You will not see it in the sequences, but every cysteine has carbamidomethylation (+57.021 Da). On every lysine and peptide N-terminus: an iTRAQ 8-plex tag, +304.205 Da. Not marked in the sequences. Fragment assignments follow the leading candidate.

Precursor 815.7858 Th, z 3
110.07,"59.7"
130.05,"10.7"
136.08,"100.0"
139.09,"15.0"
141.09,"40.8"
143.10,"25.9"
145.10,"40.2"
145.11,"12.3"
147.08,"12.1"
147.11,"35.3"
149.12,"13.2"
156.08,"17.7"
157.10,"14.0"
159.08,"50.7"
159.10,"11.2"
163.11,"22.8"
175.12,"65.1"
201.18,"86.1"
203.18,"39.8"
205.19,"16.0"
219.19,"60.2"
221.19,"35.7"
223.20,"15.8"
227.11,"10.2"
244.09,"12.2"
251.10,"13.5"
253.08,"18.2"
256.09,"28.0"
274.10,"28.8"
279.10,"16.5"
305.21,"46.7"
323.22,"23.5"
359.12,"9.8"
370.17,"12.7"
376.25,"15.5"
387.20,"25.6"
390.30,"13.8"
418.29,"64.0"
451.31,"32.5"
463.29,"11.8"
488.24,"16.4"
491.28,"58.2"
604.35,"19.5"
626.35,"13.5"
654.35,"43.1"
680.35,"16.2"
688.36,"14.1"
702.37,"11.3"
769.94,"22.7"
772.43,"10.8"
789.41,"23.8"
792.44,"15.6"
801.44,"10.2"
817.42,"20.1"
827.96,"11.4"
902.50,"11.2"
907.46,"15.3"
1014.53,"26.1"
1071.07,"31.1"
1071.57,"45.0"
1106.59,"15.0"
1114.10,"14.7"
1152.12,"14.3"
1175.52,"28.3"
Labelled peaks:
mz,ion
175.12,y1
256.09,internal-GTD-H2O
274.10,internal-GTD
370.17,y3-NH3
387.20,y3
390.30,a1
418.29,b1
488.24,y4
688.36,y6
769.94,y11++
772.43,b9++
789.41,y7
792.44,b5
902.50,y8
907.46,b6
1014.53,y16++
1106.59,y10
Assignment: ITGTDDKGFLTSITPDR - 99%
Modified residues: only the fixed ones
Precursor mass error: -0.7 ppm
Intensity explained: 24%
Species: Penaeus vannamei
Order not shown by the fragments: T2-D5, G8-F9, S12-I13, P15-D16

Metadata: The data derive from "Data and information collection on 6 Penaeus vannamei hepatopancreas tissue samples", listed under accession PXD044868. The sample comes from Penaeus vannamei. Conditions of this sample: material: hepatopancreas; treatment: white spot syndrome virus infection; time: 12 h post infection. The digesting enzyme was trypsin. Instrument for these spectra: Q Exactive HF.